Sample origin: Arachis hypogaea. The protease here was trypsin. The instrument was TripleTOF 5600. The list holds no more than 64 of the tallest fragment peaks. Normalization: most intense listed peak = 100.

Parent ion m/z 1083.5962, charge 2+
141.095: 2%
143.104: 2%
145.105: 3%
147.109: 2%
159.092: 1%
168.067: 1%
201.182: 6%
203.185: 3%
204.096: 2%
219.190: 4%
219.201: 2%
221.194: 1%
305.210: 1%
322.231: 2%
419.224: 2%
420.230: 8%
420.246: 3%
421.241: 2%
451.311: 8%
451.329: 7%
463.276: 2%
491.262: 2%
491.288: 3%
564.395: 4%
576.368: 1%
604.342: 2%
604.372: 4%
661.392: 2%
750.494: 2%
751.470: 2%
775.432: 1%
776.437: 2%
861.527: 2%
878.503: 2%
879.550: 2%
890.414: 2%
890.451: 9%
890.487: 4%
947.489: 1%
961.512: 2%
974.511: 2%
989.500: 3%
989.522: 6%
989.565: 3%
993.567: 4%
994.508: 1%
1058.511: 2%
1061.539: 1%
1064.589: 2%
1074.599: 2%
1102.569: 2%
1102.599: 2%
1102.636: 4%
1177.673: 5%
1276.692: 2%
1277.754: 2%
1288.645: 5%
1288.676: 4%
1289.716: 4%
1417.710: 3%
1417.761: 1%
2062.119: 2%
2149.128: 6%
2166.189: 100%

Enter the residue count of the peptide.
The peptide has 14 residues.

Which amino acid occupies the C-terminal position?
The residue is lysine (K).

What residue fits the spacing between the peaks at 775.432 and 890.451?
With a residue mass of 115.027, aspartate (D) matches the gap of 115.019.

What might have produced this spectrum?
[+304.2054]-DALGNDVLADQWLK[+304.2054]
How sure: firm, 99%
Close rivals: n/a

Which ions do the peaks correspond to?
159.092  immonium W
305.210  whole tag
420.246  b1
451.311  y1
463.276  a2
491.288  b2
564.395  y2
576.368  a3
604.372  b3
661.392  b4
750.494  y3
775.432  b5
861.527  y4-NH3
890.451  b6
989.522  b7
993.567  y5
1064.589  y6
1074.599  precursor-H2O++
1102.599  b8
1177.673  y7
1288.676  b10
2166.189  precursor

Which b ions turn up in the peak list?
b1, b2, b3, b4, b5, b6, b7, b8 and b10.